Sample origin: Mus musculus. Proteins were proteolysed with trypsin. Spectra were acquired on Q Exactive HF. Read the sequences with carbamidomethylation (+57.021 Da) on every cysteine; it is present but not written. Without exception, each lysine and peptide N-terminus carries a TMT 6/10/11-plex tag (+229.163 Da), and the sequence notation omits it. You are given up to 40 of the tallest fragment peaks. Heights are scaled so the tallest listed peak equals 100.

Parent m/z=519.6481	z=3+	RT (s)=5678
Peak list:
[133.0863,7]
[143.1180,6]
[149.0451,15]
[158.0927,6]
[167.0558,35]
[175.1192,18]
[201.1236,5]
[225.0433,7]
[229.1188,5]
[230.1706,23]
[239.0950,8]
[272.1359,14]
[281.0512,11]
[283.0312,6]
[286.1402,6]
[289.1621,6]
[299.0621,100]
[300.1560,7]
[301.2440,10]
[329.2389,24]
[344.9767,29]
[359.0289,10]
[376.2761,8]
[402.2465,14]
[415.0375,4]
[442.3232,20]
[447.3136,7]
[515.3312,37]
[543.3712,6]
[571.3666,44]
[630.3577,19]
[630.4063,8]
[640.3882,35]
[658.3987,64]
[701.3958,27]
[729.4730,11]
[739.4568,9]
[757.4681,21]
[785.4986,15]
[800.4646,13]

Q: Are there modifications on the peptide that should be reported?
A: No, none.

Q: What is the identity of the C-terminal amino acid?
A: Arginine (R)

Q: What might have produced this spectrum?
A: VLESVVADLLNR
Chance of being right: 0.99

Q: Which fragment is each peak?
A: 175.1192 y1, 289.1621 y2, 402.2465 y3, 515.3312 y4, 630.3577 y5, 701.3958 y6, 800.4646 y7, 329.2389 b1, 442.3232 b2, 571.3666 b3, 658.3987 b4, 757.4681 b5, 158.0927 y1-NH3, 272.1359 y2-NH3, 640.3882 b4-H2O, 739.4568 b5-H2O, 301.2440 a1, 543.3712 a3, 630.4063 a4, 729.4730 a5, 201.1236 DL-CO internal, 229.1188 DL internal, 286.1402 VAD internal, 300.1560 ADL internal, 230.1706 cleaved tag

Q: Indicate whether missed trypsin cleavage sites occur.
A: No.

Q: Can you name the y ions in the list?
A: y1, y2, y3, y4, y5, y6 and y7.

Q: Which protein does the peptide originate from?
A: Intermembrane lipid transfer protein VPS13C (Vps13c, Q8BX70), residues 2 to 13.

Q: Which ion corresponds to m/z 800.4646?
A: m/z 800.4646 is labelled y7, which refers to the last 7 residues (VADLLNR), charge 1+.